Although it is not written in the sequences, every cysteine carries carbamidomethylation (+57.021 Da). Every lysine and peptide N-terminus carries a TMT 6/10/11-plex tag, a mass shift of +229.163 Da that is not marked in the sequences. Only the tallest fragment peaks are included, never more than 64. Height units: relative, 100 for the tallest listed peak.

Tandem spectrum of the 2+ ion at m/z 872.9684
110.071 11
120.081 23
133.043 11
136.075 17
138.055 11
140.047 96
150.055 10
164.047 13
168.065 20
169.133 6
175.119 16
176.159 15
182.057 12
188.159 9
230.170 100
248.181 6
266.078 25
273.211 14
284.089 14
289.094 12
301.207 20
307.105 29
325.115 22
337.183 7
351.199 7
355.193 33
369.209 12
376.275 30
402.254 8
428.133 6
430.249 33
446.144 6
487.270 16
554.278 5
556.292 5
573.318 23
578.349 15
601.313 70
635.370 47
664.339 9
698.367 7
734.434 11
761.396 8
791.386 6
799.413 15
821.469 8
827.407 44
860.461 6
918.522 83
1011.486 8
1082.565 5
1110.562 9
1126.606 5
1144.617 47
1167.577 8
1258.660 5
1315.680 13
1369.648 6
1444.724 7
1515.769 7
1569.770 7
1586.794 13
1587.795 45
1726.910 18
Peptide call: AEGNPEPSVGW(ox)K (confidence 0.90)
Elemental formula: C72[13C]8H123N17[15N]2O24
Bonds covered: 11 of 11
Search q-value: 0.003
Protein: Ig-like domain-containing protein (NEMVEDRAFT_v1g6574, A7T5N3)
Position in protein: 24-35
Measured neutral mass: 1743.922 Da
Residues the ladder does not order: none
Peaks accounted for: [(230.170, "tag ion"), (918.522, "y6"), (601.313, "b4"), (1144.617, "y8"), (635.370, "y3"), (827.407, "b6"), (430.249, "b2"), (376.275, "y1"), (573.318, "a4"), (301.207, "b1"), (487.270, "b3"), (578.349, "y2"), (799.413, "a6"), (273.211, "a1"), (1315.680, "y10"), (734.434, "y4"), (1110.562, "b9"), (402.254, "a2"), (1167.577, "b10"), (1011.486, "b8"), (821.469, "y5"), (698.367, "b5"), (1444.724, "y11"), (1369.648, "b11"), (1126.606, "y8-18"), (1082.565, "a9"), (1258.660, "y9")]

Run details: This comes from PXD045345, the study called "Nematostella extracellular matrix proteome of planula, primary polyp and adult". The sample under study is from Nematostella vectensis. Recorded for this sample: material: decellularized mesoglea (extracellular matrix). Digestion was done with trypsin. What were the spectra measured on? Q Exactive.